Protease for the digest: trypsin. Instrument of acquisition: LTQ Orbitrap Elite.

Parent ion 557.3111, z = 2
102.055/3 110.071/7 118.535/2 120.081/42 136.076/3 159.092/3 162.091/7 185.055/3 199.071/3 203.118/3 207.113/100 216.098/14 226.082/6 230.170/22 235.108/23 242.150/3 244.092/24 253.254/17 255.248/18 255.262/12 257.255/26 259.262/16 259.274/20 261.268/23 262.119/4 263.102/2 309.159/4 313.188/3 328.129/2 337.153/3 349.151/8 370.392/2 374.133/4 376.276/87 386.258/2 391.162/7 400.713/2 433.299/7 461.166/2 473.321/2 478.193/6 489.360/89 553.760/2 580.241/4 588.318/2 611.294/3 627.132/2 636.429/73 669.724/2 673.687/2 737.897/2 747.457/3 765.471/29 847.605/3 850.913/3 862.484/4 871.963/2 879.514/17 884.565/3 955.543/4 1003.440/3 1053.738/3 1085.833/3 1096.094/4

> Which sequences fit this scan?
#1 SFNEFIK(tmt): 0.98

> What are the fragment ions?
102.055 [imm(E)], 120.081 [imm(F)], 207.113 [a_2], 216.098 [internal NE-28], 226.082 [internal NE-18], 230.170 [intact tag], 235.108 [b_2], 244.092 [internal NE], 262.119 [internal FN], 349.151 [b_3], 376.276 [y_1], 391.162 [internal FNE], 461.166 [b_4-17], 478.193 [b_4], 489.360 [y_2], 636.429 [y_3], 747.457 [y_4-18], 765.471 [y_4], 862.484 [y_5-17], 879.514 [y_5]